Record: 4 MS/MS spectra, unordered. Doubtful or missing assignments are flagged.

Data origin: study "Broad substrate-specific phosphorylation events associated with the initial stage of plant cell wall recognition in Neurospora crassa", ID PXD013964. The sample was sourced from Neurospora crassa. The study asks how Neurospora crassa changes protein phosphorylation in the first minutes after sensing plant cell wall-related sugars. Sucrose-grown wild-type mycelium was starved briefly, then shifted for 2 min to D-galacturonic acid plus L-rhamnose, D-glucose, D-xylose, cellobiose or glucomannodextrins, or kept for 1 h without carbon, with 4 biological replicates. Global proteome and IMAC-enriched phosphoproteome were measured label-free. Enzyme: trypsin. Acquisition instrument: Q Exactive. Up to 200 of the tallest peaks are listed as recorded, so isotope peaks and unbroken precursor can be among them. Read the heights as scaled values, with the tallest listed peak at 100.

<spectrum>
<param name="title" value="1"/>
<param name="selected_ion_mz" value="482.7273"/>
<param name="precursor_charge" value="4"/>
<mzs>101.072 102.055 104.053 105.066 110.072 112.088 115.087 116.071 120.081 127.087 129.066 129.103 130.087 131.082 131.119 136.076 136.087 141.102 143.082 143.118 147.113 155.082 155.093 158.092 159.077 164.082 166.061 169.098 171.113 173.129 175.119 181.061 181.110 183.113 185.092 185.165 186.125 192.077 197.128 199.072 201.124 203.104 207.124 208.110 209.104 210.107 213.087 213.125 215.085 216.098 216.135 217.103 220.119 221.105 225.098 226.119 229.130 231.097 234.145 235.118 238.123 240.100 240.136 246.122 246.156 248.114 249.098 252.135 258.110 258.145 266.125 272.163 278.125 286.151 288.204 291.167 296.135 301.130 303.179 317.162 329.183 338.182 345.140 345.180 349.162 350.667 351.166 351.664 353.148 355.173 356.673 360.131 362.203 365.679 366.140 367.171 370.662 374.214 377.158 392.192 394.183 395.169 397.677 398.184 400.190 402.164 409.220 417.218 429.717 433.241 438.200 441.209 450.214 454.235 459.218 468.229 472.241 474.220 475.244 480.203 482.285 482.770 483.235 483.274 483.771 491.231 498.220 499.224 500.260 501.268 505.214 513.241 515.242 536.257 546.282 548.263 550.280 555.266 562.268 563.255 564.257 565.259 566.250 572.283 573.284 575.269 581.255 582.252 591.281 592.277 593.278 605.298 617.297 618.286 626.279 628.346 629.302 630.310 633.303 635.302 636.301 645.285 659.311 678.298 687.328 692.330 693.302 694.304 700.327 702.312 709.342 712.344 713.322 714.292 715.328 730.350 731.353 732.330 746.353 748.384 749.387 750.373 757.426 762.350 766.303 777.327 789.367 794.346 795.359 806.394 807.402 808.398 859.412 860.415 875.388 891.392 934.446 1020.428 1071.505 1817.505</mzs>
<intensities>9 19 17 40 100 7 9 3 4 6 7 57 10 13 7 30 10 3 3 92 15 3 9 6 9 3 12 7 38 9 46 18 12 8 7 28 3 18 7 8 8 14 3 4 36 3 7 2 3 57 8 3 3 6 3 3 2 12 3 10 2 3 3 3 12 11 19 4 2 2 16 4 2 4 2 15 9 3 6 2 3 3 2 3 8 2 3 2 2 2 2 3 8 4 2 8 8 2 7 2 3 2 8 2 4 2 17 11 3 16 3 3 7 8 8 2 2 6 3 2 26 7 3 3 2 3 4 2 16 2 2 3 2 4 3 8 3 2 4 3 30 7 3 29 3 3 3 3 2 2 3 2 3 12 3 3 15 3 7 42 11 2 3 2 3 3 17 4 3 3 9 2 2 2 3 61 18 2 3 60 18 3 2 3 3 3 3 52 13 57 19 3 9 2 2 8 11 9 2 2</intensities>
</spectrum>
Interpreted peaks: 101.072 [imm. Q], 102.055 [imm. E], 104.053 [imm. M], 110.072 [imm. H], 112.088 [imm. R-NH3], 136.076 [imm. Y], 158.092 [y1-NH3], 175.119 [y1], 181.110 [a2], 209.104 [b2], 210.107 [b2 13C], 229.130 [y2-NH3], 246.156 [y2], 278.125 [b3-H2O], 296.135 [b3], 349.162 [b4-H2O], 355.173 [y5++], 367.171 [b4], 377.158 [internal-EQH-H2O], 392.192 [y3-NH3], 394.183 [internal-QHQ], 395.169 [internal-EQH], 398.184 [internal-PHY], 409.220 [y3], 459.218 [y7-NH3++], 480.203 [b5-H2O], 536.257 [y8++], 572.283 [y4], 573.284 [y4 13C], 581.255 [b6-H2O], 678.298 [b12++], 709.342 [y5], 715.328 [y11++], 789.367 [y6-NH3], 806.394 [y6], 807.402 [y6 13C], 808.398 [y6 13C2], 934.446 [y7], 1071.505 [y8]
Best match: AHSAMTEQHQPHYYAR via the M+1 peak
ID confidence: 98%
Alternatives: none in contention
Chemical formula: C83H119N27O25S | Monoisotopic mass: 1925.8591 Da | Precursor neutral mass: 1926.880 Da (M+1 peak)

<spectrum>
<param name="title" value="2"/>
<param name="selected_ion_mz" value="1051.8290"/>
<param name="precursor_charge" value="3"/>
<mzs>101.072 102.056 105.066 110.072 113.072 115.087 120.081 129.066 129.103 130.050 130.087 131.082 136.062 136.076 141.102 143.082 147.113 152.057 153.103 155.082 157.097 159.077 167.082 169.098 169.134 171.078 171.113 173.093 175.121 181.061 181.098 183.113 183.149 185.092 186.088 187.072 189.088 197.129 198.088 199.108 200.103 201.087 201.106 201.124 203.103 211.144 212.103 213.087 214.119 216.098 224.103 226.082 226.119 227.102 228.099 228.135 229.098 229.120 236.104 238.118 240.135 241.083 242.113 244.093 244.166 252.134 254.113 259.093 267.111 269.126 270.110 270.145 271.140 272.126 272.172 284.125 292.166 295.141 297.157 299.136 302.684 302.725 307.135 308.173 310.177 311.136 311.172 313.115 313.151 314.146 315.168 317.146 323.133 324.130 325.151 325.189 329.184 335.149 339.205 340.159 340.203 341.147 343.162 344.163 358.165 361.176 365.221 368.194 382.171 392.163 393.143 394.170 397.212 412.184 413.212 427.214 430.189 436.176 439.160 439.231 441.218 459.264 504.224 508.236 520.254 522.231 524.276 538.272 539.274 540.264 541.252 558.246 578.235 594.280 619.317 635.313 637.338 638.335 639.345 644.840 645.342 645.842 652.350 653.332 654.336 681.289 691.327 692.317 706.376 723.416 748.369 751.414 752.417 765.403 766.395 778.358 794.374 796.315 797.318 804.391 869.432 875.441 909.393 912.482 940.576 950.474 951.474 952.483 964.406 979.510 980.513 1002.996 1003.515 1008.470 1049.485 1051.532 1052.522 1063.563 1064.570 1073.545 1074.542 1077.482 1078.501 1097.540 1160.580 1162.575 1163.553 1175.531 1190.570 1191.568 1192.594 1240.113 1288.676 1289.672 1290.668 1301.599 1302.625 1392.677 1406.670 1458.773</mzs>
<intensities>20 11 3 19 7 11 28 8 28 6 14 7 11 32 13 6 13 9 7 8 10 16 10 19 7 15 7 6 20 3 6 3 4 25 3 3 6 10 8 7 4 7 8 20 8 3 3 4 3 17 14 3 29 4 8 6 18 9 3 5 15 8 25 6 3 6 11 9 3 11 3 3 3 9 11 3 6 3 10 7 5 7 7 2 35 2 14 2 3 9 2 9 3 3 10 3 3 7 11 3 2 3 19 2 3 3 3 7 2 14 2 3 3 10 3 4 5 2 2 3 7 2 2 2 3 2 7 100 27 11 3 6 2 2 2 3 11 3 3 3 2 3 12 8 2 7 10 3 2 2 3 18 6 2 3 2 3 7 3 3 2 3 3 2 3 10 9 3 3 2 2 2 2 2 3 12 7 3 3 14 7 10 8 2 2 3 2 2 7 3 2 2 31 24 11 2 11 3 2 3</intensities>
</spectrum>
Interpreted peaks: 101.072 [imm. Q], 102.056 [imm. E], 110.072 [imm. H], 129.103 [y1-H2O], 130.087 [y1-NH3], 131.082 [a2], 136.076 [imm. Y], 147.113 [y1], 159.077 [b2], 242.113 [b3-H2O], 292.166 [y2-H2O], 299.136 [internal-TSQ-H2O], 308.173 [internal-HGI], 310.177 [y2], 311.172 [internal-SQL-H2O], 314.146 [internal-GQQ], 317.146 [internal-TSQ], 324.130 [internal-EHG], 325.189 [internal-QVP], 329.184 [internal-SQL], 339.205 [internal-IPQ], 343.162 [b4-H2O], 344.163 [b4-H2O 13C], 358.165 [internal-DLE], 361.176 [b4], 392.163 [internal-PMY], 439.160 [internal-DEHG], 441.218 [y3], 538.272 [y4], 539.274 [y4 13C], 637.338 [y5], 644.840 [y11++], 645.342 [y11++ 13C], 645.842 [y11++ 13C2], 748.369 [y6-NH3], 765.403 [y6], 950.474 [y8], 951.474 [y8 13C], 952.483 [y8 13C2], 1063.563 [y9], 1064.570 [y9 13C], 1288.676 [y11], 1289.672 [y11 13C], 1290.668 [y11 13C2], 1458.773 [y13]
Best match: ASTTSQLS(ph)VDLEDEHGIPQIGQQVPMYK via the M+2 peak
ID confidence: 40%
Alternatives: ASTTS(ph)QLSVDLEDEHGIPQIGQQVPMYK via the M+2 peak (prob. 20%); AST(ph)TSQLSVDLEDEHGIPQIGQQVPMYK via the M+2 peak (prob. 15%); ASTT(ph)SQLSVDLEDEHGIPQIGQQVPMYK via the M+2 peak (prob. 10%)
Positional isomers that this scan does not fully resolve.
Precursor neutral mass: 3152.465 Da (M+2 peak)

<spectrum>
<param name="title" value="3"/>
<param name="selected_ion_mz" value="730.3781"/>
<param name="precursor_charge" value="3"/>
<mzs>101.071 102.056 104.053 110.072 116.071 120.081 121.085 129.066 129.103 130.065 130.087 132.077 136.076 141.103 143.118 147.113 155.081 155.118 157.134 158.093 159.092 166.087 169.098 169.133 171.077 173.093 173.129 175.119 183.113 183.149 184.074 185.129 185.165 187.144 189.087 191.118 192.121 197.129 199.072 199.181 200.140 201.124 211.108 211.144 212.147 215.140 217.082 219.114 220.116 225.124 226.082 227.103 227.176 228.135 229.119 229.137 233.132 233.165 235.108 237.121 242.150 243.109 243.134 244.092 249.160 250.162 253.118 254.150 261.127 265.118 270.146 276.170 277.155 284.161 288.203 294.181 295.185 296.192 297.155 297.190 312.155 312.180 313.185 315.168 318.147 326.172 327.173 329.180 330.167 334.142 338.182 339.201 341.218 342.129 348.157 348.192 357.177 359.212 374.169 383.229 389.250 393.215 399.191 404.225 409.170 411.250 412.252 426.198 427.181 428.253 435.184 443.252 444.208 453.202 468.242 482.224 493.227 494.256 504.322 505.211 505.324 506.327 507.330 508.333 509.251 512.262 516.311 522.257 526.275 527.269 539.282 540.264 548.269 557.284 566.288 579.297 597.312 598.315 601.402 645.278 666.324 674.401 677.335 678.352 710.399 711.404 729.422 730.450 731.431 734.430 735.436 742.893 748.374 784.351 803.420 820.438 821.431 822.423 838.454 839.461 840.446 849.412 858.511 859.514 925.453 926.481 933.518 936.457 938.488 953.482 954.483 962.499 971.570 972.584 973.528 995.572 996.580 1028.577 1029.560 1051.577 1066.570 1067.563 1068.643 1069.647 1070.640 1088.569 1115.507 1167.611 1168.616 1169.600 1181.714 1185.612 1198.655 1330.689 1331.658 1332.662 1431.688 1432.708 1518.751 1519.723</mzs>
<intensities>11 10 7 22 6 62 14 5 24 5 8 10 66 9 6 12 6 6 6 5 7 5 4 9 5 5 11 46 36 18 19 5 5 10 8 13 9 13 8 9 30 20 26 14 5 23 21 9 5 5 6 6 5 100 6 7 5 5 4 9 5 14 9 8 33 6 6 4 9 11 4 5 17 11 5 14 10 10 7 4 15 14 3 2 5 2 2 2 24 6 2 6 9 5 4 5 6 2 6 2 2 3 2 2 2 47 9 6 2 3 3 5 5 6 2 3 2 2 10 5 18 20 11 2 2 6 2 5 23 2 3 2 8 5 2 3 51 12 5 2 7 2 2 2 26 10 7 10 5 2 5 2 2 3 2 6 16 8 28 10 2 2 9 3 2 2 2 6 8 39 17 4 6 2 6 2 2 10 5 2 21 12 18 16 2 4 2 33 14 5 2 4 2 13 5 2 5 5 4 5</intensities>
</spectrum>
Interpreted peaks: 101.071 [imm. Q], 102.056 [imm. E], 110.072 [imm. H], 136.076 [imm. Y], 157.134 [internal-IA-CO], 158.093 [y1-NH3], 171.077 [internal-ST-H2O], 173.129 [internal-LS-CO], 175.119 [y1], 183.113 [internal-LS-H2O], 185.129 [internal-IA], 187.144 [internal-TL-CO], 189.087 [internal-ST], 197.129 [internal-TL-H2O], 199.072 [internal-SE-H2O], 200.140 [a2], 201.124 [internal-LS], 211.108 [b2-NH3], 215.140 [internal-TL], 217.082 [internal-SE], 225.124 [internal-EL-H2O], 228.135 [b2], 229.119 [internal-LD], 229.137 [b2 13C], 242.150 [internal-QI], 243.134 [internal-EL], 244.092 [internal-DQ], 265.118 [internal-TY], 297.155 [internal-NLS-H2O], 312.155 [internal-LSE-H2O], 312.180 [y2], 313.185 [y2 13C], 315.168 [internal-NLS], 330.167 [internal-LSE], 341.218 [b3], 357.177 [internal-LDQ], 411.250 [y3], 412.252 [y3 13C], 428.253 [b4], 443.252 [internal-LSEL], 444.208 [internal-NLSE], 453.202 [internal-STYT], 468.242 [y8-H2O++], 493.227 [internal-YTLD], 509.251 [y4-NH3], 526.275 [y4], 539.282 [b5-H2O], 540.264 [b5-NH3], 557.284 [b5], 579.297 [y5-H2O], 597.312 [y5], 598.315 [y5 13C], 710.399 [y6], 711.404 [y6 13C], 820.438 [y7-H2O], 821.431 [y7-NH3], 838.454 [y7], 839.461 [y7 13C], 840.446 [b8-H2O], 936.457 [y8-NH3], 953.482 [y8], 954.483 [y8 13C], 1066.570 [y9], 1167.611 [y10], 1168.616 [y10 13C], 1330.689 [y11], 1518.751 [y13]
Best match: INLSELSTYTLDQIADVHR via the M+1 peak
ID confidence: 99%
Alternatives: none in contention
Chemical formula: C95H154N26O33 | Monoisotopic mass: 2187.1172 Da | Precursor neutral mass: 2188.112 Da (M+1 peak)

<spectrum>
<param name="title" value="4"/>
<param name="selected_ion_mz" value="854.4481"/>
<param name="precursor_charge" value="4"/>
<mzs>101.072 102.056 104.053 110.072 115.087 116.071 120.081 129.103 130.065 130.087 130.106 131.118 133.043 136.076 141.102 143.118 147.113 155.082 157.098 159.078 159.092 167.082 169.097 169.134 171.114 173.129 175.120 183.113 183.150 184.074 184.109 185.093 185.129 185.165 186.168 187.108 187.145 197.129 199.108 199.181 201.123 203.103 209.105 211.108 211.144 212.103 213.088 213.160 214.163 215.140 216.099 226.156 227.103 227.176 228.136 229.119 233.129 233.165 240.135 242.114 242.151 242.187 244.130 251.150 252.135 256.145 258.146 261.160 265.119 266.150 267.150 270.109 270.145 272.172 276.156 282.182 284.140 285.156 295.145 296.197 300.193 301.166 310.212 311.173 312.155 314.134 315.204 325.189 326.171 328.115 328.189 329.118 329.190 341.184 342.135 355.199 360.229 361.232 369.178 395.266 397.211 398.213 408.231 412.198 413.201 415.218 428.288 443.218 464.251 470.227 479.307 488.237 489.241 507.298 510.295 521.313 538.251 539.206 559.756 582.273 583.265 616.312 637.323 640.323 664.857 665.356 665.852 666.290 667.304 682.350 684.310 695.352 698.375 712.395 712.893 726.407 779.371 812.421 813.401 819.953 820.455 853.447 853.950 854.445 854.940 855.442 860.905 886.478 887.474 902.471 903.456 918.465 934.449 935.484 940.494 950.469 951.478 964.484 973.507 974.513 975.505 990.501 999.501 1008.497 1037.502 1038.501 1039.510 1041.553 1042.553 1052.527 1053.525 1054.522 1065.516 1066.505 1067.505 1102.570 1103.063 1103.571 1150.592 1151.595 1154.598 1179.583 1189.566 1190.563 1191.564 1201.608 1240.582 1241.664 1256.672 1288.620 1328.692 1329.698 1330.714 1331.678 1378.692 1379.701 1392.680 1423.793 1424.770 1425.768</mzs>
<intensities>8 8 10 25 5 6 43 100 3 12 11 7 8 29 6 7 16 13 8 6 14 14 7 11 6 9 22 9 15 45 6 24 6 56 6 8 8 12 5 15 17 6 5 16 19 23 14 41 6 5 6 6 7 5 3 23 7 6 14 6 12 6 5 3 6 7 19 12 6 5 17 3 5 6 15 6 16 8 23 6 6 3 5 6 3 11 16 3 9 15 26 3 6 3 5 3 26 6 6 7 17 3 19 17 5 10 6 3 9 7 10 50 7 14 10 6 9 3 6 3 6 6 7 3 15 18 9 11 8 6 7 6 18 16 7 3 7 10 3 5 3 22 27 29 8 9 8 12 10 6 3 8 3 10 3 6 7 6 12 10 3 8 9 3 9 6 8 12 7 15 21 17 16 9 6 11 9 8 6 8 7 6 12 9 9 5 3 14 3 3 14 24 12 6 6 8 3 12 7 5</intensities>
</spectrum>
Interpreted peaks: 101.072 [imm. Q], 102.056 [imm. E], 120.081 [imm. F], 129.103 [y1-H2O], 130.087 [y1-NH3], 130.106 [y1-H2O 13C], 147.113 [y1], 159.092 [imm. W], 185.165 [a2], 186.168 [a2 13C], 213.160 [b2], 214.163 [b2 13C], 242.151 [internal-IAG], 252.135 [internal-PAT-H2O], 258.146 [y2-H2O], 270.145 [internal-PAT], 276.156 [y2], 301.166 [y5++], 325.189 [internal-NPL], 326.171 [internal-LPD], 360.229 [b3], 361.232 [b3 13C], 408.231 [internal-IFF], 412.198 [internal-PWQ], 413.201 [internal-PWQ 13C], 470.227 [y4-H2O], 488.237 [y4], 489.241 [y4 13C], 507.298 [b4], 521.313 [internal-IFFL], 583.265 [internal-PWQGN], 684.310 [internal-PWQGNT], 698.375 [y6], 712.395 [y13++], 712.893 [y13++ 13C], 812.421 [y7], 935.484 [y17++], 990.501 [y19-H2O++], 999.501 [y19++], 1041.553 [y9], 1042.553 [y9 13C], 1154.598 [y22-H2O++], 1423.793 [y13]
Best match: VIFFLPWQGNTIAGTTDEPATITKNPLPDEK via the M+1 peak
ID confidence: 80%
Alternatives: VIFFLPWQGN(deam)TIAGTTDEPATITKNPLPDEK (prob. 5%)
Deamidation and a 13C precursor both add about 1 Da.
Precursor neutral mass: 3413.763 Da (M+1 peak)